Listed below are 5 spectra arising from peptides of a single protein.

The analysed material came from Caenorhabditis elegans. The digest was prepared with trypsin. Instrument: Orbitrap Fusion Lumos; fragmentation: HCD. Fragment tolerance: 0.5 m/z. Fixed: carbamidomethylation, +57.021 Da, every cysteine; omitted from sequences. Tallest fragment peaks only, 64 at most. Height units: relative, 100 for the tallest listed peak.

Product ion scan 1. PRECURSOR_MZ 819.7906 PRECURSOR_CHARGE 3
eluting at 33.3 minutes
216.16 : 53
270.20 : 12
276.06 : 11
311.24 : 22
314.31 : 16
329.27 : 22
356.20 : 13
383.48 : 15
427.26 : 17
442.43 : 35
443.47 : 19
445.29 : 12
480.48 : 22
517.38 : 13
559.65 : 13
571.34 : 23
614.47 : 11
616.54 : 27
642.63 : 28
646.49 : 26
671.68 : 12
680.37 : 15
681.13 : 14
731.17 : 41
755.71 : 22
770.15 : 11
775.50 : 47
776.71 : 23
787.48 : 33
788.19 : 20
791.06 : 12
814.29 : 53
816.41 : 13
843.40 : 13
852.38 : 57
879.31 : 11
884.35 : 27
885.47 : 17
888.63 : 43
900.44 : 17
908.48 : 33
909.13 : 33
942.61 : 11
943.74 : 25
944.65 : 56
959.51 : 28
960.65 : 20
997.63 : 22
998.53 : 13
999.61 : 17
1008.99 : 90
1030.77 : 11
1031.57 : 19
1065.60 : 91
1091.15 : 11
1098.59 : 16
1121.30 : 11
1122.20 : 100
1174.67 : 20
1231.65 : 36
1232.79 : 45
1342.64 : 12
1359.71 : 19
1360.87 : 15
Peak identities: 276.06 y2, 517.38 y4, 646.49 y5, 775.50 y6, 888.63 y7, 959.51 y8, 480.48 y8^2, 1030.77 y9, 559.65 y10^2, 1174.67 y11, 1231.65 y12, 616.54 y12^2, 1359.71 y13, 680.37 y13^2, 731.17 y14^2, 787.48 y15^2, 852.38 y16^2, 908.48 y17^2, 1008.99 y19^2, 791.06 y22^3, 216.16 b2, 329.27 b3, 442.43 b4, 571.34 b5, 755.71 b7, 997.63 b9, 1098.59 b10, 942.61 y8-17, 311.24 b3-18, 642.63 b12^2 or b6, 960.65 y8 iso1, 998.53 b9 iso1, 1360.87 y13 iso1
Best match: SKLLEALELTQGGSAAIEEKLTR [secure, 99%]

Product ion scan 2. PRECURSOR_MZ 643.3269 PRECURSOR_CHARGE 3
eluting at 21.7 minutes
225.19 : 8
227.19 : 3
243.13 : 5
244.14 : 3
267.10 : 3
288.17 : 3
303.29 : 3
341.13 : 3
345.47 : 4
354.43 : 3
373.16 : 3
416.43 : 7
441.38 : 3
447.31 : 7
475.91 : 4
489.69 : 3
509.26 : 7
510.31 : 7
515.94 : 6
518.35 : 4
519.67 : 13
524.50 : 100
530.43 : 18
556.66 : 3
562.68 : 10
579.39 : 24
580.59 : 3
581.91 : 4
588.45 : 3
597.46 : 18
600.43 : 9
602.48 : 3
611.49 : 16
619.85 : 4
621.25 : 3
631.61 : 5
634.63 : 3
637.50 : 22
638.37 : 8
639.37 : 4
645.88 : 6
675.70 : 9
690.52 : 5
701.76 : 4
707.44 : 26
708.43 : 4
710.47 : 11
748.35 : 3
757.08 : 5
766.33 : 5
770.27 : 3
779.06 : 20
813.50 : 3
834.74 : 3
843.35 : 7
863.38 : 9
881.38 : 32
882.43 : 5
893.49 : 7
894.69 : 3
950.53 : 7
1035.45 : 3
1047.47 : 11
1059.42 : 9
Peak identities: 303.29 y2, 416.43 y3, 579.39 y4, 707.44 y5, 893.49 y6, 447.31 y6^2, 950.53 y7, 475.91 y7^2, 1047.47 y8, 524.50 y8^2, 581.91 y9^2, 645.88 y10^2, 710.47 y11^2, 779.06 y12^2, 519.67 y12^3, 562.68 y13^3, 600.43 y14^3, 243.13 b2, 509.26 b4, 766.33 b6, 881.38 b7, 441.38 b7^2, 1035.45 b9, 518.35 b9^2, 611.49 b10^2, 675.70 b11^2, 813.50 b13^2, 225.19 b2-18, 863.38 b7-18, 708.43 y5 iso1, 882.43 b7 iso1
Best match: (+42.01)-SLEHEKDPGWQYLKR [secure, 99%]

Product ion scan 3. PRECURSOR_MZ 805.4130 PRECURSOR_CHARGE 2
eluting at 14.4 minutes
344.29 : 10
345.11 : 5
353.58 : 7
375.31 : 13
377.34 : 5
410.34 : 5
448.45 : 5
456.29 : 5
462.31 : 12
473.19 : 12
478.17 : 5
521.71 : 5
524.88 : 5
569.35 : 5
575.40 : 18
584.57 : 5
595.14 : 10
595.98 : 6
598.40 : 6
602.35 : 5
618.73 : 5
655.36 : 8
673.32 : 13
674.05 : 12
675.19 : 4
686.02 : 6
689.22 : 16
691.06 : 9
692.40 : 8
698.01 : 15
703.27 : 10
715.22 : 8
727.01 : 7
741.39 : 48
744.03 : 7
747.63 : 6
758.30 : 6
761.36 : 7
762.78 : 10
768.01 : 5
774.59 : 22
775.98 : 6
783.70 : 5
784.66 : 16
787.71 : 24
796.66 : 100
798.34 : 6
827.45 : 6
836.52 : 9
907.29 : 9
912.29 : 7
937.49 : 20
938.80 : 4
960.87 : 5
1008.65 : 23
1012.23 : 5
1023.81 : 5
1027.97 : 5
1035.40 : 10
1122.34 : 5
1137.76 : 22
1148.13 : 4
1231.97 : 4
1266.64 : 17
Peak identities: 375.31 y3, 462.31 y4, 575.40 y5, 703.27 y6, 774.59 y7, 937.49 y8, 1008.65 y9, 1137.76 y10, 569.35 y10^2, 1266.64 y11, 698.01 y12^2, 741.39 y13^2, 344.29 b3, 473.19 b4, 602.35 b5, 673.32 b6, 836.52 b7, 907.29 b8, 1035.40 b9, 456.29 b4-17, 655.36 b6-18, 796.66 parent-18^2
Best match: KSQEEAYAKLSAER [secure, 99%]

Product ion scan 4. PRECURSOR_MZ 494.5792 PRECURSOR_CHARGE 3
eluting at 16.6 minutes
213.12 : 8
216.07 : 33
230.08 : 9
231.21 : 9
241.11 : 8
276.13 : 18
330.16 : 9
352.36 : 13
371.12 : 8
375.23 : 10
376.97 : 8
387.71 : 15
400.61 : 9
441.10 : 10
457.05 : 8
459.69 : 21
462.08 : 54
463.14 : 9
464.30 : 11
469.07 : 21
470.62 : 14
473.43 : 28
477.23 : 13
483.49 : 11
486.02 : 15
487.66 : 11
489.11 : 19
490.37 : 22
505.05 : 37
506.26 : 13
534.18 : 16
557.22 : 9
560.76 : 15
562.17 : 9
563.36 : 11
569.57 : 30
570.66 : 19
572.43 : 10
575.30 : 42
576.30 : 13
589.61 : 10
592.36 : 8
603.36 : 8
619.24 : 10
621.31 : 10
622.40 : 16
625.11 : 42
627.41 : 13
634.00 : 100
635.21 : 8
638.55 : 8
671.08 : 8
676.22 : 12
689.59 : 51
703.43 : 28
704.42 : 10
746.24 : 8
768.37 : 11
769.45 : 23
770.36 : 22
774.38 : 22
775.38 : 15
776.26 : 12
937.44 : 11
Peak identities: 375.23 y3, 462.08 y4, 575.30 y5, 703.43 y6, 352.36 y6^2, 774.38 y7, 387.71 y7^2, 937.44 y8, 505.05 y9^2, 569.57 y10^2, 634.00 y11^2, 216.07 b2, 457.05 b4-17, 463.14 y4 iso1, 576.30 y5 iso1, 704.42 y6 iso1
Best match: SQEEAYAKLSAER [secure, 99%]

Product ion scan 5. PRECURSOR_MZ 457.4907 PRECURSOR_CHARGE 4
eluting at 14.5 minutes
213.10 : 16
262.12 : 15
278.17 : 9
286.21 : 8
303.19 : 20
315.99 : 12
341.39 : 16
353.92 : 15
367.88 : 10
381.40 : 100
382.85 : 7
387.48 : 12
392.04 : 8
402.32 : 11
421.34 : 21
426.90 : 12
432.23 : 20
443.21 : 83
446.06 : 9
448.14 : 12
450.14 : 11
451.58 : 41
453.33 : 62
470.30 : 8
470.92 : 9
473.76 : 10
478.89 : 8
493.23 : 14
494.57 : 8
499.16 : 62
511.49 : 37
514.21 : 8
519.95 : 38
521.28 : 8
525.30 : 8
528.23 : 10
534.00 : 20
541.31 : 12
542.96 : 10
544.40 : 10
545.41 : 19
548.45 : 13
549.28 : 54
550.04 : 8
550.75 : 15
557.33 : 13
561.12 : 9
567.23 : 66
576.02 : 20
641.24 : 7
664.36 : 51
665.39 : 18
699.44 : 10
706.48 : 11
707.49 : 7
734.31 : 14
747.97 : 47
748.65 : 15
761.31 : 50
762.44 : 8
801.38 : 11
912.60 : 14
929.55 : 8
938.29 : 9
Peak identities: 303.19 y2, 402.32 y3, 549.28 y4, 664.36 y5, 761.31 y6, 381.40 y6^2, 450.14 y7^2, 514.21 y8^2, 699.44 y11^2, 747.97 y12^2, 499.16 y12^3, 567.23 y14^3, 544.40 b5, 801.38 b7, 929.55 b8, 534.00 b9^2, 453.33 parent-18^4, 665.39 y5 iso1, 762.44 y6 iso1
Best match: KGFPNRTQHPDFVQR [secure, 99%]

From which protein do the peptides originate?
Myosin-1 (myo-1, P02567).